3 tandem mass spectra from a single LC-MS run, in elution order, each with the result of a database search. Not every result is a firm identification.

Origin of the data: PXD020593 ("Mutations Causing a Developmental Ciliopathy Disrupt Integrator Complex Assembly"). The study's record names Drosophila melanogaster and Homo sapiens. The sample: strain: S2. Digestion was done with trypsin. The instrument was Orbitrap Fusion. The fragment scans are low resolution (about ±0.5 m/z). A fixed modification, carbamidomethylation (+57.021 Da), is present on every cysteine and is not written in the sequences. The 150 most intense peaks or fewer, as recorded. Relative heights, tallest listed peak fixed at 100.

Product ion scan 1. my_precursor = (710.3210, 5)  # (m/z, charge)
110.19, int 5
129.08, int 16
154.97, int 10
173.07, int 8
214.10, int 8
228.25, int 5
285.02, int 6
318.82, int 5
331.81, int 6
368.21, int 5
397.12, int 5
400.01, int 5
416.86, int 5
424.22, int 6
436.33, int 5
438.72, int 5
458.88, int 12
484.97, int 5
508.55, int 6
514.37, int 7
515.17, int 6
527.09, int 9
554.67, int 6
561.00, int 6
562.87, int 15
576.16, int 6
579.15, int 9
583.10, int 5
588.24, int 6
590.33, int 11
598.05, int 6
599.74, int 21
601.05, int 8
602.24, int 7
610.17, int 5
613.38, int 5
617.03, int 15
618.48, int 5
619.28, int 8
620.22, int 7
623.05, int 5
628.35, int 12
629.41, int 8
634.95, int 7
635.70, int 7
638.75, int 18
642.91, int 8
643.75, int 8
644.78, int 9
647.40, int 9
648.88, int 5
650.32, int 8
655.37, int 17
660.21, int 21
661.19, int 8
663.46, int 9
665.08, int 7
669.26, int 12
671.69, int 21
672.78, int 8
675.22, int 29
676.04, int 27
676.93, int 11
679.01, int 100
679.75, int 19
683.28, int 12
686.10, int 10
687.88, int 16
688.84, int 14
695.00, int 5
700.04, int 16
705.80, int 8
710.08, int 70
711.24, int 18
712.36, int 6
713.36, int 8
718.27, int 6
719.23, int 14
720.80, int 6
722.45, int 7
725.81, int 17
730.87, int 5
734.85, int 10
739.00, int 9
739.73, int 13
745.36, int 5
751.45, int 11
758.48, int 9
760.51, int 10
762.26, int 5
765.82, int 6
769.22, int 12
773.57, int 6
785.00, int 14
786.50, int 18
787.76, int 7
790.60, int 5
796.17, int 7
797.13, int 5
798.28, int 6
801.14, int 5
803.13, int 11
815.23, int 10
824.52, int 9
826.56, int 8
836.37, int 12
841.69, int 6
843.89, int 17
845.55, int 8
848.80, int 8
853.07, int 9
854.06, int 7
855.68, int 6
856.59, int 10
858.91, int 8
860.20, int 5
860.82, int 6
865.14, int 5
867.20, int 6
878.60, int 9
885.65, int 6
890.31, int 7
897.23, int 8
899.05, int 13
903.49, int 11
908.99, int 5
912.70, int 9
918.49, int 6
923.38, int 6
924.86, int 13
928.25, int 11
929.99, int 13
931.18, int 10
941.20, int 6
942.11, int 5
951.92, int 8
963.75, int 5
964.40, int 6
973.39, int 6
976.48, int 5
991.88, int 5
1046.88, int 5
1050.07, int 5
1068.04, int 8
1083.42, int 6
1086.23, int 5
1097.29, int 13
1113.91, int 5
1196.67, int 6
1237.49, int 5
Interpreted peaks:
660.21 → y6
1237.49 → y13
687.88 → y14++
824.52 → y17++
853.07 → y18++
903.49 → y19++
679.01 → b15++
110.19 → imm. H
661.19 → y6 isotope
Ranked matches:
1) GTPGSGSSQSN[Deamidated]GHNSGANGSTGSSVHLAGAGAHPSNTNK	15%
2) GTPGSGSSQSNGHNSGAN[Deamidated]GSTGSSVHLAGAGAHPSNTNK	10%

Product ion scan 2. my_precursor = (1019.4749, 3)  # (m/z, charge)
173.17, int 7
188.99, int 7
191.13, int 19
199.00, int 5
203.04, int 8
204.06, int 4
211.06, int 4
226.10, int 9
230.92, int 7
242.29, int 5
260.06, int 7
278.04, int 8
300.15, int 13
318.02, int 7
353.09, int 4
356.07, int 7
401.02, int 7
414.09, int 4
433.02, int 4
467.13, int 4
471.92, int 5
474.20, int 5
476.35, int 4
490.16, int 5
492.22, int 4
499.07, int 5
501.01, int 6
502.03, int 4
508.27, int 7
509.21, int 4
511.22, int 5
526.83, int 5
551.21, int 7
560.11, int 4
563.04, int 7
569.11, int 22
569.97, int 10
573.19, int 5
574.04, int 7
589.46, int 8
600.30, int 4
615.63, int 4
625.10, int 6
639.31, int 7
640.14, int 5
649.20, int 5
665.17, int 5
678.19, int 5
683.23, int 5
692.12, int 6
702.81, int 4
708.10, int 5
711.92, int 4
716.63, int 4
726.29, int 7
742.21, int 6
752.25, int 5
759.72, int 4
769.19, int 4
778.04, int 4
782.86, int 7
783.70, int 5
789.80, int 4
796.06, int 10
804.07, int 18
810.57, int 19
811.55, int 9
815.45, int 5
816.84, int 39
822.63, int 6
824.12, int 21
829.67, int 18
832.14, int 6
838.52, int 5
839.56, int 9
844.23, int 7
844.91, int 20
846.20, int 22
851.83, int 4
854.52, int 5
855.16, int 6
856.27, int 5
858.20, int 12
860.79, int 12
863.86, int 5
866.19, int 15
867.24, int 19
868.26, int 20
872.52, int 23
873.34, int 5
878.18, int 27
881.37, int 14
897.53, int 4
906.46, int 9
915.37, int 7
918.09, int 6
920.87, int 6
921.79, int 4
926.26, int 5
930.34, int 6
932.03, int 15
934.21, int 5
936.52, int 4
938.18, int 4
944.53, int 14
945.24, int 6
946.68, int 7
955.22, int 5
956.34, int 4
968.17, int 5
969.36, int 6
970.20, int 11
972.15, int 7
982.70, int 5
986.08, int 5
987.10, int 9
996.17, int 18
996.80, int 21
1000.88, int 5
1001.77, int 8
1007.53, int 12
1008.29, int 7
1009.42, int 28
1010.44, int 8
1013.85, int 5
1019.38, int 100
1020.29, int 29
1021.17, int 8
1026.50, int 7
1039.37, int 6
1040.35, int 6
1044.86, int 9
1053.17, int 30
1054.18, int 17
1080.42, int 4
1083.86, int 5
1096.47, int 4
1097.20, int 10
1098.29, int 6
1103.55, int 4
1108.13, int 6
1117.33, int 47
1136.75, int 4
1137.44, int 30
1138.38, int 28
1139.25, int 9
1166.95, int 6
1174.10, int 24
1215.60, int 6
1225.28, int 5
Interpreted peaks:
191.13 → y2
278.04 → y3
508.27 → y5
824.12 → y8
226.10 → b2
551.21 → b6
665.17 → b8
752.25 → b9
881.37 → b10
1009.42 → b11
1137.44 → b12
569.11 → b12++
804.07 → b16++
868.26 → b18++
932.03 → b19++
996.80 → b20++
1053.17 → b21++
1117.33 → b22++
1174.10 → b23++
816.84 → b24+++
1010.44 → b11 isotope
Ranked matches:
1) KPNGPGGGSEQQPEKN[Deamidated]GAQELQNTTTESTA	85%

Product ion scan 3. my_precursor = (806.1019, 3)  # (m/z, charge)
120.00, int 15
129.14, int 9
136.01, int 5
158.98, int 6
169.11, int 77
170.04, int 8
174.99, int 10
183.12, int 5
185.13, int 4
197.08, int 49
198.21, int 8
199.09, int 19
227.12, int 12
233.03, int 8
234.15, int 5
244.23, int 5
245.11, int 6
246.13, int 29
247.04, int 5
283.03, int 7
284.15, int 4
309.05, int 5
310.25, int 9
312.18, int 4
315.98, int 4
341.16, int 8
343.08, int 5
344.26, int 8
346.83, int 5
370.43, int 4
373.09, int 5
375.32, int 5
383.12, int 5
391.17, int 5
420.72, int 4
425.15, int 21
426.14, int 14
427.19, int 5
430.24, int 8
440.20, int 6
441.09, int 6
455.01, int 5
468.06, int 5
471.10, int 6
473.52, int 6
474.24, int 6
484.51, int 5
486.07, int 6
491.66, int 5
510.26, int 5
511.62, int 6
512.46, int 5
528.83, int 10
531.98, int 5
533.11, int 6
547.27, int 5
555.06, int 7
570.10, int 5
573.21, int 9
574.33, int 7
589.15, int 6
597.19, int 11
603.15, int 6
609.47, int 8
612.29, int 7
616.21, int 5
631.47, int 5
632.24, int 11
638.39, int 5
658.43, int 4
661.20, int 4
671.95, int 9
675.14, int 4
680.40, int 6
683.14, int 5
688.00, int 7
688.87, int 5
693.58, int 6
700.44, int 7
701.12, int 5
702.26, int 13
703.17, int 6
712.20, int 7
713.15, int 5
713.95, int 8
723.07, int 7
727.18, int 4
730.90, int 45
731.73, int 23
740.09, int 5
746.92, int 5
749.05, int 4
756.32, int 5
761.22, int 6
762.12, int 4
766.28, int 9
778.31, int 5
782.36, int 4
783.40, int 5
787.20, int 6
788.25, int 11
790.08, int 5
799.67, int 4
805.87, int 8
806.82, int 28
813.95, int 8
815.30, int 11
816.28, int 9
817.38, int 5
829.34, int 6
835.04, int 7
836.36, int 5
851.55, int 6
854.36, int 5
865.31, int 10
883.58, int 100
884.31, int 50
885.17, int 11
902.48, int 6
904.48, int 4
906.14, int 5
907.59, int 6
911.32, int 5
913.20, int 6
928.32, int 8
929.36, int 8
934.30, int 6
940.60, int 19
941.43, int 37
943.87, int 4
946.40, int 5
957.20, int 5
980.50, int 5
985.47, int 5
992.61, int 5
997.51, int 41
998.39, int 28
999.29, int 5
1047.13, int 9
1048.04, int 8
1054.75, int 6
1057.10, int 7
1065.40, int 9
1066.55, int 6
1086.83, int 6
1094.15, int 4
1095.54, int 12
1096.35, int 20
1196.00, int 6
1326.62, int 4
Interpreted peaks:
174.99 → y1
246.13 → y2
474.24 → y4
573.21 → y5
702.26 → y6
815.30 → y7
928.32 → y8
1065.40 → y9
1326.62 → y11
883.58 → y15++
941.43 → y16++
997.51 → y17++
1047.13 → y18++
1095.54 → y19++
730.90 → y19+++
227.12 → b2
199.09 → a2
703.17 → y6 isotope
1066.55 → y9 isotope
Ranked matches:
1) LLPVLDPNEVCTHLLEVLN[Deamidated]AR	98%